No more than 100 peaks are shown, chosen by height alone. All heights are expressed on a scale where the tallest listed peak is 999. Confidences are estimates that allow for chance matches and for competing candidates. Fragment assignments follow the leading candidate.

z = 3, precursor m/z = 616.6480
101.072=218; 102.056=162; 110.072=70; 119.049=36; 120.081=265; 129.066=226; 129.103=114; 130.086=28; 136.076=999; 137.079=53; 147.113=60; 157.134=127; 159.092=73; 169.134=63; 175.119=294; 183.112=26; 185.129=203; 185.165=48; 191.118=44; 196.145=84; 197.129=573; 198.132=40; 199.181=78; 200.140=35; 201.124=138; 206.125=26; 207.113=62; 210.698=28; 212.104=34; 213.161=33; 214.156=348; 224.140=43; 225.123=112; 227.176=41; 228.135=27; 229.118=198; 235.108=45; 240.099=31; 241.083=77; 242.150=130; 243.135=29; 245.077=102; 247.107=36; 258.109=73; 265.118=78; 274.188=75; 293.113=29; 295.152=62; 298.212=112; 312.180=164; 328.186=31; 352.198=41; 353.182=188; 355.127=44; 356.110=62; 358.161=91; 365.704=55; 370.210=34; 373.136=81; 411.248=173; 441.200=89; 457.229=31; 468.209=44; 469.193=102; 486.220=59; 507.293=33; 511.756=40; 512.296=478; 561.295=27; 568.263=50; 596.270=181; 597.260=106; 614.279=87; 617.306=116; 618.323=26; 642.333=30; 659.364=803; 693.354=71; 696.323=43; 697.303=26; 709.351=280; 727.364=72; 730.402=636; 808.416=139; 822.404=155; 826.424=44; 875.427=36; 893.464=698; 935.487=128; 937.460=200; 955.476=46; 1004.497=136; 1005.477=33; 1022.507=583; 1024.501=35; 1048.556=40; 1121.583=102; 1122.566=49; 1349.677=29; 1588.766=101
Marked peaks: 101.072 a1, 102.056 immonium E, 110.072 immonium H, 120.081 immonium F, 136.076 immonium Y, 137.079 immonium Y iso1, 175.119 y1, 183.112 internal-TV-H2O, 185.165 internal-LV-CO, 201.124 internal-TV, 206.125 y3 2+, 207.113 internal-YA-CO, 213.161 internal-LV, 214.156 a2, 224.140 b2-H2O, 225.123 b2-NH3, 229.118 internal-DL, 235.108 internal-YA, 240.099 internal-QE-H2O, 242.150 b2, 245.077 internal-ED, 258.109 internal-QE, 265.118 internal-EY-CO, 293.113 internal-EY, 295.152 y2-NH3, 312.180 y2, 328.186 internal-DLV, 352.198 b3-H2O, 353.182 b3-NH3, 355.127 internal-QED-H2O, 358.161 internal-EDL, 365.704 y6 2+, 370.210 b3, 373.136 internal-QED, 411.248 y3, 457.229 internal-EDLV, 486.220 internal-IQED, 511.756 y8 2+, 512.296 y4, 561.295 y9 2+, 596.270 b5-H2O, 614.279 b5, 642.333 y5-NH3, 659.364 y5, 709.351 b6-H2O, 727.364 b6, 730.402 y6, 808.416 b7-H2O, 893.464 y7, 937.460 b8-H2O, 955.476 b8, 1004.497 y8-H2O, 1005.477 y8-NH3, 1022.507 y8, 1121.583 y9, 1349.677 y11, 1588.766 y13-H2O
Interpretation: QIQEDLVEYAFTVHR (prob. 99%)
Elemental formula: C83H126N22O26; Theoretical neutral mass: 1846.9214 Da; Share of listed intensity explained: 73%; Species: Bacillus subtilis; Order taken from the database: Q1-I2

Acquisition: Origin (species): Bacillus subtilis subsp. subtilis str. 168. Recorded for this sample: strain: 168. Protease used: trypsin. The instrument was Q Exactive.